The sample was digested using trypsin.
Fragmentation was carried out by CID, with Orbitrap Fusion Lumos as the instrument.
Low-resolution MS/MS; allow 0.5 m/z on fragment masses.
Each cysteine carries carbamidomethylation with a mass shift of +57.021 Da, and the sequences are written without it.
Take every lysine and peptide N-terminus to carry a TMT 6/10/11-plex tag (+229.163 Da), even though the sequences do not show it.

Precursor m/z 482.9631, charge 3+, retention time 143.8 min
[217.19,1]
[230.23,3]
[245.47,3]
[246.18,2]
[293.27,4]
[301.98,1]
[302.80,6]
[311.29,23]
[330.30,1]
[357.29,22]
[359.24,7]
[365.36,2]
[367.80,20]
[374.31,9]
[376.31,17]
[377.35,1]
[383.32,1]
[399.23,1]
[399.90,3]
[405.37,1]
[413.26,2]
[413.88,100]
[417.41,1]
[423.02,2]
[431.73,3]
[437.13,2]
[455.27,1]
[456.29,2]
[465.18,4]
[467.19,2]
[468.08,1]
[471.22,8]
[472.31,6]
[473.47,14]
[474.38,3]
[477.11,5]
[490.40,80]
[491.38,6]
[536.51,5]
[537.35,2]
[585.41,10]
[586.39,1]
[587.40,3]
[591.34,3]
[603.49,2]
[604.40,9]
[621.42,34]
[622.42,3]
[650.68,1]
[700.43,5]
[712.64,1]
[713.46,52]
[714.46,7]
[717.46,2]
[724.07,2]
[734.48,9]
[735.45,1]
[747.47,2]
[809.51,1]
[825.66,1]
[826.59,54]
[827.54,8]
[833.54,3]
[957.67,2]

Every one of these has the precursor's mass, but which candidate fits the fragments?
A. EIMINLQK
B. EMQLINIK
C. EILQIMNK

Best fit: C

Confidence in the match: very high
Interpreted peaks: y1 376.31; y2 490.40; y3 621.42; y3++ 311.29; y4 734.48; y4++ 367.80; y5++ 431.73; b3 585.41; b4 713.46; b4++ 357.29; b5 826.59; b5++ 413.88; y3-NH3 604.40; y4-NH3 717.46; y1 13C 377.35; y2 13C 491.38; b3 13C 586.39; y3 13C 622.42; b4 13C 714.46; y4 13C 735.45; b5 13C 827.54